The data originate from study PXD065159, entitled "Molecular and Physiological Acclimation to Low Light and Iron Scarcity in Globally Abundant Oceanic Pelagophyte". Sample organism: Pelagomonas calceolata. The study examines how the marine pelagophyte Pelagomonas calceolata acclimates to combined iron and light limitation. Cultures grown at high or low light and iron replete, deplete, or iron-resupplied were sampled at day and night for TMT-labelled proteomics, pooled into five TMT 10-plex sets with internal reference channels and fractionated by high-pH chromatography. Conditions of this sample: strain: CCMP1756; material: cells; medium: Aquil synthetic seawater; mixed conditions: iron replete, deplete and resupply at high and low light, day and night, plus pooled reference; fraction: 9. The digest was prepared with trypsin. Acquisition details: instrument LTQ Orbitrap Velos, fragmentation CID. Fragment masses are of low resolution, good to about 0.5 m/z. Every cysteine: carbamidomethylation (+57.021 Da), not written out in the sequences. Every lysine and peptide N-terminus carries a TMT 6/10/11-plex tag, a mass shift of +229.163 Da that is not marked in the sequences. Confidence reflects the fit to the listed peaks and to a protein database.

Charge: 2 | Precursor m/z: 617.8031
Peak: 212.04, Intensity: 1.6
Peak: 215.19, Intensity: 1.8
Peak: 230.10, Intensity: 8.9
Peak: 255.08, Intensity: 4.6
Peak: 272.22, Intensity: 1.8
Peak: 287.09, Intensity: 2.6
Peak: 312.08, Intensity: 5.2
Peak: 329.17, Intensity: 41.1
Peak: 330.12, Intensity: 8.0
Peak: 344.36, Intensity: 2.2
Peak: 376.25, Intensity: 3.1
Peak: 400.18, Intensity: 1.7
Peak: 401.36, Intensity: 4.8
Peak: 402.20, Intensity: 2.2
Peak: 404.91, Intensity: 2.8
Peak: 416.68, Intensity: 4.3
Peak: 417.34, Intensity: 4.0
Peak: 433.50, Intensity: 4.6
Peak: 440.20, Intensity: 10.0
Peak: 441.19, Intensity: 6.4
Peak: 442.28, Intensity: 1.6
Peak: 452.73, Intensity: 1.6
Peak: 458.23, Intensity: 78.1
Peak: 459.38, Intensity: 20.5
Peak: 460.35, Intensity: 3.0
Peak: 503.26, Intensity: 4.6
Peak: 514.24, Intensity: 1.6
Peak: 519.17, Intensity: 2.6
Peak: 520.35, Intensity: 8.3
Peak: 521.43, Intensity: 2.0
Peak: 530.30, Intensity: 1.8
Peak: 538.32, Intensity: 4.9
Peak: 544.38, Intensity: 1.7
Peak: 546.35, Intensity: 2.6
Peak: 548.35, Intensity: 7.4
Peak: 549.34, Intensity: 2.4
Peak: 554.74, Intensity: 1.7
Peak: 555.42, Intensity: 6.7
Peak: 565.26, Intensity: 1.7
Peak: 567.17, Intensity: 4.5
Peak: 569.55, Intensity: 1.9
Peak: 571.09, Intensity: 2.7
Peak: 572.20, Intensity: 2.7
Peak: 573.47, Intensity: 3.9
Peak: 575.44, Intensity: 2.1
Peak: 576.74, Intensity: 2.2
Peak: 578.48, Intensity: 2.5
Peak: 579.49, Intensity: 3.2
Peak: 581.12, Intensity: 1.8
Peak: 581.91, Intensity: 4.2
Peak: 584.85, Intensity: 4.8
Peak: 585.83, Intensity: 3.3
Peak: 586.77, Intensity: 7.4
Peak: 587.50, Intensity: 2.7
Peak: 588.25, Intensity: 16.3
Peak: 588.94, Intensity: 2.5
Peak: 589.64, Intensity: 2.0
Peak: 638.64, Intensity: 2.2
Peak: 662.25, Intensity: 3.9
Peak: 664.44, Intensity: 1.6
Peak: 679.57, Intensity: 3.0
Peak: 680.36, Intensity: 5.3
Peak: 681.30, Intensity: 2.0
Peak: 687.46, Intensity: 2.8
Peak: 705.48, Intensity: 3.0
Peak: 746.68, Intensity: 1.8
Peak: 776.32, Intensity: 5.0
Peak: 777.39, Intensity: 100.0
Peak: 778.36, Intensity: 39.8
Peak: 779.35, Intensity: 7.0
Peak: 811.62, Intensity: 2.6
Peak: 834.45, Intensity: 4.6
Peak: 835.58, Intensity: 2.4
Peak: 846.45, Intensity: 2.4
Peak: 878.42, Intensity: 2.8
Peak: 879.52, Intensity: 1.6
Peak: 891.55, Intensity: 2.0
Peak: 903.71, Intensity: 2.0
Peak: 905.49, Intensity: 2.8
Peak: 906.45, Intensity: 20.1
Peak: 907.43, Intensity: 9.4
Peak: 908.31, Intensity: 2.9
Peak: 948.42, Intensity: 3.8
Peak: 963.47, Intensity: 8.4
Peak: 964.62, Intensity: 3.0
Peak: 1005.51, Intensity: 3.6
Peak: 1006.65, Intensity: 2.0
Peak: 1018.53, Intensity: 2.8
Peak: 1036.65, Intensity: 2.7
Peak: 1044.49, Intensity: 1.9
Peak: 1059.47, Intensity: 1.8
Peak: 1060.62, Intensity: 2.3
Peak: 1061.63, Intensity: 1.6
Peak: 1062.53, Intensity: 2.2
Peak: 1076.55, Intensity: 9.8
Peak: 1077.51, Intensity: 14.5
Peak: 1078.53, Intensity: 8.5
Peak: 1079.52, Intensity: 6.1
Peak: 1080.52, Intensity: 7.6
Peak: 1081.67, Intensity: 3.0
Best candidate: GGGFGGDEGPR
Conf.: very high, 99%
Elemental formula: C49[13C]4H80N15[15N]O18
Precursor error: -2.0 ppm
Bonds covered: 7 of 10
Source protein: Eukaryotic translation initiation factor 3 subunit A (PCAL00307_LOCUS6359, A0A7S3ZQV0)
Residues: 947-957
Neutral mass: 1233.592 Da
Order not shown by the fragments: G5-D7
Fragment assignments: 272.22 y2+ | 329.17 y3+ | 401.36 b3+ | 440.20 y4-H2O+ | 458.23 y4+ | 459.38 y4+ M+1 | 520.35 a4+ | 548.35 b4+ | 549.34 b4+ M+1 | 777.39 b7+ | 778.36 b7+ M+1 | 834.45 y8+ | 835.58 y8+ M+1 | 878.42 a8+ | 906.45 b8+ | 907.43 b8+ M+1 | 948.42 y10+ | 963.47 b9+ | 964.62 b9+ M+1 | 1060.62 b10+ | 1061.63 b10+ M+1